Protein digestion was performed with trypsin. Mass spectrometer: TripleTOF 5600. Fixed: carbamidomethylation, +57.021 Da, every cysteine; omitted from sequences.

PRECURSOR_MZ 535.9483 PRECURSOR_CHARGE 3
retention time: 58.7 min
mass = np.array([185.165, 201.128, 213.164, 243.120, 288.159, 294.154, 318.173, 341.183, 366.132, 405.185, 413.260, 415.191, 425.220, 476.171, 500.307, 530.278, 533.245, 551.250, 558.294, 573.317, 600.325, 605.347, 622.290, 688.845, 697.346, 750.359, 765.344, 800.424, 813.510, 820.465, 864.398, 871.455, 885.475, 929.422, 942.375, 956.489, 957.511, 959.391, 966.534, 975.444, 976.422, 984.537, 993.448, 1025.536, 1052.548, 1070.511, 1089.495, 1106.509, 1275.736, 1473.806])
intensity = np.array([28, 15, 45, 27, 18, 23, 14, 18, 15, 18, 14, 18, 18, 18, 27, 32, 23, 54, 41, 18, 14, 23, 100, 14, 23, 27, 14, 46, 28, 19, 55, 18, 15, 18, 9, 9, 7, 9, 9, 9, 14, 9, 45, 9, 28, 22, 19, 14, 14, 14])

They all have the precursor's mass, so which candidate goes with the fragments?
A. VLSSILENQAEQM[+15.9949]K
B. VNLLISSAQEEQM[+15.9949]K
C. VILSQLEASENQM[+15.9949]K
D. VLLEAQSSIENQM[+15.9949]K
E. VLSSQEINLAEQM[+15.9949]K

Option A, VLSSILENQAEQM[+15.9949]K.

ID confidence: almost certain, 99%
Labelled peaks: y2 = 294.154, y4 = 551.250, y5 = 622.290, y6 = 750.359, y7 = 864.398, y8 = 993.448, y9 = 1106.509, y12 2+ = 697.346, b2 = 213.164, b5 = 500.307, b9 = 984.537, y3-NH3 = 405.185, y4-H2O = 533.245, y5-CH4SO = 558.294, y8-H2O = 975.444, y8-NH3 = 976.422, y9-NH3 = 1089.495, b9-H2O = 966.534, a2 = 185.165, precursor-NH3 3+ = 530.278, int LSS = 288.159